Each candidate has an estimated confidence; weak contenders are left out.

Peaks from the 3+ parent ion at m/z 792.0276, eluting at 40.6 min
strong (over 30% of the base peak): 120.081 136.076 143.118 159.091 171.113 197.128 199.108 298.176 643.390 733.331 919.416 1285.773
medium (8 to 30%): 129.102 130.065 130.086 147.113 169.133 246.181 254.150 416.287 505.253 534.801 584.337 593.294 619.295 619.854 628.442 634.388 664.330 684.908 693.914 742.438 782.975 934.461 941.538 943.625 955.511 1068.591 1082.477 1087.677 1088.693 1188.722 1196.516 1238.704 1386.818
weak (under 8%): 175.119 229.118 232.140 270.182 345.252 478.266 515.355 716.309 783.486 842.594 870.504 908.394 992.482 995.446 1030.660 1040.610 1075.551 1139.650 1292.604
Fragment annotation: 175.119 -> y1, 232.140 -> y2, 505.253 -> y4, 619.295 -> y5, 733.331 -> y6, 919.416 -> y7, 1082.477 -> y8, 1196.516 -> y9, 995.446 -> y16++, 171.113 -> b2, 270.182 -> b3, 992.482 -> b10, 1292.604 -> b12, 716.309 -> y6-NH3, 593.294 -> b6-NH3, 143.118 -> a2, 136.076 -> Imm-Y, 159.091 -> Imm-W
Assignment: GIVDPQHASSWNYWNNSWGR
Est. probability: 0.99
Calculated monoisotopic mass: 2373.0675 Da
Precursor mass error: -2.8 ppm
Order not shown by the fragments: G1-I2, P5-S10, S17-W18

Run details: Protein cleavage by trypsin. Instrument: Q Exactive HF; fragmentation: HCD.